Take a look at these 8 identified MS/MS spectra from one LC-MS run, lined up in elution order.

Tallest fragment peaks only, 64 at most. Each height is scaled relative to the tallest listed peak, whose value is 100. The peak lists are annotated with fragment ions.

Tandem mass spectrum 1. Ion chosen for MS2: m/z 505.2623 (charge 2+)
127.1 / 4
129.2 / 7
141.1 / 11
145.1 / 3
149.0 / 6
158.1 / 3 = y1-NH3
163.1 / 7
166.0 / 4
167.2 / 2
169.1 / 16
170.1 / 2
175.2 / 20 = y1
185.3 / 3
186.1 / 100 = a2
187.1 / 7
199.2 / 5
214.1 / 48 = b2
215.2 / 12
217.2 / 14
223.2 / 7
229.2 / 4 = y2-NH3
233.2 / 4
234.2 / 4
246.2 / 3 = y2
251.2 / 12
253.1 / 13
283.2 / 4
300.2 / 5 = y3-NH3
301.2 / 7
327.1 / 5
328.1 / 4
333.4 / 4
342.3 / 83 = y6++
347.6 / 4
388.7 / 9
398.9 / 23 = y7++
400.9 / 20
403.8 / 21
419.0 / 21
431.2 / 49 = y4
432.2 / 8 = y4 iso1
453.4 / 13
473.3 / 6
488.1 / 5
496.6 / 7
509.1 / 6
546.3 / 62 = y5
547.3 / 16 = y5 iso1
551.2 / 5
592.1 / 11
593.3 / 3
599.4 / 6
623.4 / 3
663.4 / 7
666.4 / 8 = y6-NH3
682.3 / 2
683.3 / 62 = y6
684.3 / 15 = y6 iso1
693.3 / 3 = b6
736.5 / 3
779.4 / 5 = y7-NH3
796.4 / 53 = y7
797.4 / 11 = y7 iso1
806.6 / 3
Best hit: NVLHDNAAR 99%

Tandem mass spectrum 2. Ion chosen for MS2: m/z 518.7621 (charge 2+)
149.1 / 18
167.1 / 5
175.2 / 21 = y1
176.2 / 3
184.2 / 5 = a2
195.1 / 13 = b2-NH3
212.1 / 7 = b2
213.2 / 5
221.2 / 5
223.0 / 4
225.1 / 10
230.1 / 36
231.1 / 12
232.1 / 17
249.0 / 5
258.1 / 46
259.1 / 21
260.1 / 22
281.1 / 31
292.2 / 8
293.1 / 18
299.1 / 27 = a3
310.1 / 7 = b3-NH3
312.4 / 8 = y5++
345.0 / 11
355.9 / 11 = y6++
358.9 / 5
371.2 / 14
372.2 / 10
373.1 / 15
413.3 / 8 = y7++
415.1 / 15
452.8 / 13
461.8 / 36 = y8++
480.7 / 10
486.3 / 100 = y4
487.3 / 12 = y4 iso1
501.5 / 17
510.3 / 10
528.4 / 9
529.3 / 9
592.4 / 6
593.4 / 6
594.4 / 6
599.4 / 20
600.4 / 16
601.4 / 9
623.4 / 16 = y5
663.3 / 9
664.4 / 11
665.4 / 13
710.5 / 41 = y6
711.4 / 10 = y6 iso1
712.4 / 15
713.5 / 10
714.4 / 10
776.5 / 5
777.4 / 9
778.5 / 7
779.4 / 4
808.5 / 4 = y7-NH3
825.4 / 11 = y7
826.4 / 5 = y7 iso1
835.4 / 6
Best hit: NPDSHPTLR 99%

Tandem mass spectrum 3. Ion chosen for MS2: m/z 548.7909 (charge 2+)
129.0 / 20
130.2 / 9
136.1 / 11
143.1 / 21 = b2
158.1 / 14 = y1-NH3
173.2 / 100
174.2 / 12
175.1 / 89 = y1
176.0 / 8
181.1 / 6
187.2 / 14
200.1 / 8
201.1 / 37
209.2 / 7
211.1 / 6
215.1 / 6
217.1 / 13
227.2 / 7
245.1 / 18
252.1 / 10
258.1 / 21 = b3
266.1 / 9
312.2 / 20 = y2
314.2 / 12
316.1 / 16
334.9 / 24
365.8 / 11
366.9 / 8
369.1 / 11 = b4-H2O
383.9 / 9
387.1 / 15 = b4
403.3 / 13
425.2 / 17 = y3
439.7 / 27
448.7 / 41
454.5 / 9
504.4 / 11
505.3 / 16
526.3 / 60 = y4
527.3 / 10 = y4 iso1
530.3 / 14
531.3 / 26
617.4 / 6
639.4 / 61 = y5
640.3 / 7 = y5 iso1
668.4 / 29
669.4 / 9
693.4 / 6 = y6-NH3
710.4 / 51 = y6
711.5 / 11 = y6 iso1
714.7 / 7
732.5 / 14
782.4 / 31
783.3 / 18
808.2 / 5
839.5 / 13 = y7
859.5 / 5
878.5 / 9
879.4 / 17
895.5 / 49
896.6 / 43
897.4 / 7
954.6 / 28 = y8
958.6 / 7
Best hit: AADEALTLHR 99%

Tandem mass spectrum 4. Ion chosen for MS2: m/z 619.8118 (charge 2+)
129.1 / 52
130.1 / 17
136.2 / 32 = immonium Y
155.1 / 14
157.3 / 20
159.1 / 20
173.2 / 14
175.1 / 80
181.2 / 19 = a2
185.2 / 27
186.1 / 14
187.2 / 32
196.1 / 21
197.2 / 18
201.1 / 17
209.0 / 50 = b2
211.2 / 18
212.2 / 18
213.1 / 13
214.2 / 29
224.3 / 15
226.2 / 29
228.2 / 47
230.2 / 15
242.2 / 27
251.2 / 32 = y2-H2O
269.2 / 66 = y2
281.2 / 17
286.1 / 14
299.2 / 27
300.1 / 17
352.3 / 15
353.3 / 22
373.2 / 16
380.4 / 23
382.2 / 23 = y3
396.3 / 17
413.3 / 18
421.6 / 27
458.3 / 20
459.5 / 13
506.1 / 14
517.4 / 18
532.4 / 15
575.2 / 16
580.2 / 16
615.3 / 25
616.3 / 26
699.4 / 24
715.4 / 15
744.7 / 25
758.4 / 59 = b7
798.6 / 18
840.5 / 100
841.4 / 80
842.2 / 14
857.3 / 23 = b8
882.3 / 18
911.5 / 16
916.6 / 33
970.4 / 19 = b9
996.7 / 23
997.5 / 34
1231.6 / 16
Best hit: HAEGAYEVIHL 90%

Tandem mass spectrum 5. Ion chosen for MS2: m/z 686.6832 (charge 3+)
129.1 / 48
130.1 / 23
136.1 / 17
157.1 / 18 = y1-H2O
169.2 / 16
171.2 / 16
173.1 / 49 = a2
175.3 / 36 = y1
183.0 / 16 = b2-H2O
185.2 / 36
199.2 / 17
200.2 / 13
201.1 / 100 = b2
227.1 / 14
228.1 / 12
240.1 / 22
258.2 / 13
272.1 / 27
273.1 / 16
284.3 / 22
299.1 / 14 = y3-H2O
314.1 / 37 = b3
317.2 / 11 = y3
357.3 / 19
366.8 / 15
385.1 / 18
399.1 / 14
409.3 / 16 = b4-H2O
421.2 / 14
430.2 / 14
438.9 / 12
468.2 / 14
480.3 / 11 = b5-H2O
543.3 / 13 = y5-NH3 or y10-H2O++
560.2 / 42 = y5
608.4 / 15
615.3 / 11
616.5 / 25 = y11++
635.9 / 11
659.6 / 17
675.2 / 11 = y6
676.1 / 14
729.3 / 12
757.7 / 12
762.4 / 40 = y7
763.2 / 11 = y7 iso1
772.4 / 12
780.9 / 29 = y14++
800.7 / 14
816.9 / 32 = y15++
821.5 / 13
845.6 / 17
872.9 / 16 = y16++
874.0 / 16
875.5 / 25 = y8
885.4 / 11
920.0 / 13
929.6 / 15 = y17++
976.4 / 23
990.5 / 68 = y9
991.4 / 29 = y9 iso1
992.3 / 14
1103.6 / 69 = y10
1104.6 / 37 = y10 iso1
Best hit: EALLAEAEKIDLSDNEAAR 99%

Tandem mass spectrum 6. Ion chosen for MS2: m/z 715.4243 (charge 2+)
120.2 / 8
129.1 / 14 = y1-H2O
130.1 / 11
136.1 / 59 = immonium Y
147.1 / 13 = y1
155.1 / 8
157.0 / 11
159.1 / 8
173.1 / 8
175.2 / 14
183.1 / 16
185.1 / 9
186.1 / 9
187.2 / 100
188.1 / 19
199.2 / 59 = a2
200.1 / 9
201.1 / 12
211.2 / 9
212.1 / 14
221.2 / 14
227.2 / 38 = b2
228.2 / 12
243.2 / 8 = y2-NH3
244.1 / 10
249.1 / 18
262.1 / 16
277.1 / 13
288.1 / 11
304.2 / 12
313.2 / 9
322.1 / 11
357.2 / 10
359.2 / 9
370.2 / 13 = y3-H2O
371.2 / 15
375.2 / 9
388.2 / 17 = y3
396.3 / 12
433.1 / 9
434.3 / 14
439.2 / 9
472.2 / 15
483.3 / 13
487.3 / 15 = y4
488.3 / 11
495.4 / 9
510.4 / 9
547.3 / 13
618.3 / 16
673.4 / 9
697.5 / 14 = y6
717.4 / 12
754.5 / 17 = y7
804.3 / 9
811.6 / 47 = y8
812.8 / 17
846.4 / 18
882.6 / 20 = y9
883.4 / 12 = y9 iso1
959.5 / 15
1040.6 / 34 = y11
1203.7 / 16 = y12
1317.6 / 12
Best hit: LLYGTAGGPLVQLK 99%

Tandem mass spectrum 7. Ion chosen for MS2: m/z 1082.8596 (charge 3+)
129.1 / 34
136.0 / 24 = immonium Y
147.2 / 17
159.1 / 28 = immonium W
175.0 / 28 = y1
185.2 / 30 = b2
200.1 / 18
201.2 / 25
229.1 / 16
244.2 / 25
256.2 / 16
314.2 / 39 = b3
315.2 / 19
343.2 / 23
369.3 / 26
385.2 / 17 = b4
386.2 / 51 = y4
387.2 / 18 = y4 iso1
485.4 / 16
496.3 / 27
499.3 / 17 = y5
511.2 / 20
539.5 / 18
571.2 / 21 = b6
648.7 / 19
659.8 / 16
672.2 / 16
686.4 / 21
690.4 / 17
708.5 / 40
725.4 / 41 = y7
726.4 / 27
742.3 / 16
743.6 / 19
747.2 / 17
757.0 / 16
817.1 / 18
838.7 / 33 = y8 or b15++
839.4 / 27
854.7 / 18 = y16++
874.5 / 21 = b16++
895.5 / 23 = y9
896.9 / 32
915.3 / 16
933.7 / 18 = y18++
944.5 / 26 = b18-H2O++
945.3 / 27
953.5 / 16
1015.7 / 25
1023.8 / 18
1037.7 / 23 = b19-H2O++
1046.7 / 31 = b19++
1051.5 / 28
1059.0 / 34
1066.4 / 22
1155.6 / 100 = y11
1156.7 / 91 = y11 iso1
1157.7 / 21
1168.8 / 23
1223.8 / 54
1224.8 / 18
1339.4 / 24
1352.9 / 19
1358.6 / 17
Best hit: LAEAADWEKFYGSAHAGTWPYGLPELPGGR 99%

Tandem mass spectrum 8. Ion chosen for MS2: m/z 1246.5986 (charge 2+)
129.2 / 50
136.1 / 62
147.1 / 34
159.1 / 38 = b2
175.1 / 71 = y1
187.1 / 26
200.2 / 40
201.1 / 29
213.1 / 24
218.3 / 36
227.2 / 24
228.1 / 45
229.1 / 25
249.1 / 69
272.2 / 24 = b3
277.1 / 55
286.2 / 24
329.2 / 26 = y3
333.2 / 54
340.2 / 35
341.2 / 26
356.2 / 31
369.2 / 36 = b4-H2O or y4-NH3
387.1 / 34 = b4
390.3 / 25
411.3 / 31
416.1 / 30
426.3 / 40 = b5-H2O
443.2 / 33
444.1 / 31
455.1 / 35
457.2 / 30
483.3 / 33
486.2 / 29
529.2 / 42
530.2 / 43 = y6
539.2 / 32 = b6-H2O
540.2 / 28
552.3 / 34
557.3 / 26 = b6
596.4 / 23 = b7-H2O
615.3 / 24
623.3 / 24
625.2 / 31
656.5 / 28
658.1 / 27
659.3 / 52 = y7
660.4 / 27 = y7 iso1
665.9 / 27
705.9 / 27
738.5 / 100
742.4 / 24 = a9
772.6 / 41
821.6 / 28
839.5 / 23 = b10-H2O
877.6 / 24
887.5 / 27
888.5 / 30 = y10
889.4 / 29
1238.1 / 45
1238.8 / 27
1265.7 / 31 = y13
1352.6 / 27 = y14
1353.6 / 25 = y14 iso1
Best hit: TGLDGIGGVSVLASETFGGDEGSGPGR 90%

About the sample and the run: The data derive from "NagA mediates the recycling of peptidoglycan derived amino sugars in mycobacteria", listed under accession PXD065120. Material from Mycolicibacterium smegmatis was analysed. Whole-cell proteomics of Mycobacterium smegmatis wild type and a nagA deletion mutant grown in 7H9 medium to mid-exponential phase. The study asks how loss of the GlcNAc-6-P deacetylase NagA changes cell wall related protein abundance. Sample details: material: whole cells; medium: Middlebrook 7H9; time: mid-exponential phase (OD600 0.8); genotype: nagA deletion mutant. Protein digestion was performed with trypsin. MS instrument: Orbitrap Fusion. Fragment m/z values are accurate only to about 0.5.